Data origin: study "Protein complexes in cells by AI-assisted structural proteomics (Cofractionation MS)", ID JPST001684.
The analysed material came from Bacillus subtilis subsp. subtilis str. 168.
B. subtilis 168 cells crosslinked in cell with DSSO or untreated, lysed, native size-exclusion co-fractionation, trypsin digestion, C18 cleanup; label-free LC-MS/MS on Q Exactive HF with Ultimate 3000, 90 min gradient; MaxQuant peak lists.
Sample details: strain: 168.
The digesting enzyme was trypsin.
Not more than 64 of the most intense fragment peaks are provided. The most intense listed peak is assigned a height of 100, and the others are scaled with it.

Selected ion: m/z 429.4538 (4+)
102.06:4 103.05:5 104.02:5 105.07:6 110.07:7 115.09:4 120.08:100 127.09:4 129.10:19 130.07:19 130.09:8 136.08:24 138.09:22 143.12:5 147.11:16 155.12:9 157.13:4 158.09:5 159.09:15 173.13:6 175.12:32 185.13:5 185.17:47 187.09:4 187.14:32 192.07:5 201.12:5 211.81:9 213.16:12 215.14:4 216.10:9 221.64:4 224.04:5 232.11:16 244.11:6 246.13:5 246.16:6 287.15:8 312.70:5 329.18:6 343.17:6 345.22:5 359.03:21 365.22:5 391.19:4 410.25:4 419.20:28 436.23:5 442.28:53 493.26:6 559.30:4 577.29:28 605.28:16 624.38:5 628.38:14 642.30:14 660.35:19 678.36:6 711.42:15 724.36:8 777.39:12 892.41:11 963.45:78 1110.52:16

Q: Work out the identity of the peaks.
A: 175.12: y1, 391.19: y3, 777.39: y6, 892.41: y7, 963.45: y8, 1110.52: y9, 419.20: b3, 605.28: b4, 158.09: y1-NH3, 287.15: b2-NH3, 577.29: a4, 343.17: int ADR, 102.06: imm E, 120.08: imm F, 159.09: imm W

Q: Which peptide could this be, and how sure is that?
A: {"FRDWFADRETSER": "99%"}

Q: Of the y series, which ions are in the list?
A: y1, y3, y6, y7, y8 and y9.